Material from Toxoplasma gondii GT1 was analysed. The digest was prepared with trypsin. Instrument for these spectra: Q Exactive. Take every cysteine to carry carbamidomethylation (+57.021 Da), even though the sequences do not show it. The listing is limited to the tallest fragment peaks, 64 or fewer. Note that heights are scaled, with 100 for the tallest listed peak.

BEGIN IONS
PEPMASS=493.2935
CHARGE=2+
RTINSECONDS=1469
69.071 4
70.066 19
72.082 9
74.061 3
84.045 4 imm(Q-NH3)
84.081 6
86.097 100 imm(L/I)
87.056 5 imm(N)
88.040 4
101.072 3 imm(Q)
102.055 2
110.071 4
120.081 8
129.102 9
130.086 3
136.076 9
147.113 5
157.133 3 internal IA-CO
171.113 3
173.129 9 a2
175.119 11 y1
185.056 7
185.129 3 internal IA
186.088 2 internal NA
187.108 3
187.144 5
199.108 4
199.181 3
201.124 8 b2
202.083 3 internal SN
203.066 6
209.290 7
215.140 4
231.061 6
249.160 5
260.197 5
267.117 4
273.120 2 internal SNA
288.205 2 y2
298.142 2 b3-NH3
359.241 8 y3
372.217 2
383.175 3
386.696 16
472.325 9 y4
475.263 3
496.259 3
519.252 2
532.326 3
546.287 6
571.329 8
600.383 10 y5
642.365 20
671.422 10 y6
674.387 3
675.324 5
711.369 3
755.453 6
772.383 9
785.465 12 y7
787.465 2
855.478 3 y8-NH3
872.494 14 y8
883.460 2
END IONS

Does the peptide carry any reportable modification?
None.

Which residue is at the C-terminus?
R (arginine).

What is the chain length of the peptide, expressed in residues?
Peptide length = 9 residues.

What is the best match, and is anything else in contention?
1) ISNAQIAIR (high)

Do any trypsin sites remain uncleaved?
Zero.